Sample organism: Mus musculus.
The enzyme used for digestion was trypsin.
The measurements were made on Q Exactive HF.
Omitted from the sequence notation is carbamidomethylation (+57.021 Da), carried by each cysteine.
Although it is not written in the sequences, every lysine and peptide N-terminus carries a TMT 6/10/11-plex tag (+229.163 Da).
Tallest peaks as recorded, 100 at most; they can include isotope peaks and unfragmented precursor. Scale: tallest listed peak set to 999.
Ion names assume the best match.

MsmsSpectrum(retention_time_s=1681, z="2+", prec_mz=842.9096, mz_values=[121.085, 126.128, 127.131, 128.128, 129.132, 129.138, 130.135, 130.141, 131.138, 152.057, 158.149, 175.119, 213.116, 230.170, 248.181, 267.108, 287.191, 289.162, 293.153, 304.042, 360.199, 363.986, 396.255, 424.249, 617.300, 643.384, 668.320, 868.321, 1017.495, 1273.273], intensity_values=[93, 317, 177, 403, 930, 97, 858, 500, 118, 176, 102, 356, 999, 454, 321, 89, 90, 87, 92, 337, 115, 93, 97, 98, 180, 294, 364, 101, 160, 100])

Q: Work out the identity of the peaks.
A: y_1 at 175.12; y_2 at 289.16; y_3 at 360.20; y_5 at 617.30; y_9 at 1017.50; b_1 at 287.19; b_2 at 424.25; b_4 at 668.32; a_2 at 396.26; intact tag at 230.17; reporter ion at 126.13; reporter ion at 127.13; reporter ion at 128.13; reporter ion at 129.13; reporter ion at 129.14; reporter ion at 130.14; reporter ion at 130.14; reporter ion at 131.14

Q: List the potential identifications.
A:
1. GHEDTIADQEANR (99%)

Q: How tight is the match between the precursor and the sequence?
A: Calculated m/z: 842.9080; error: +1.8 ppm.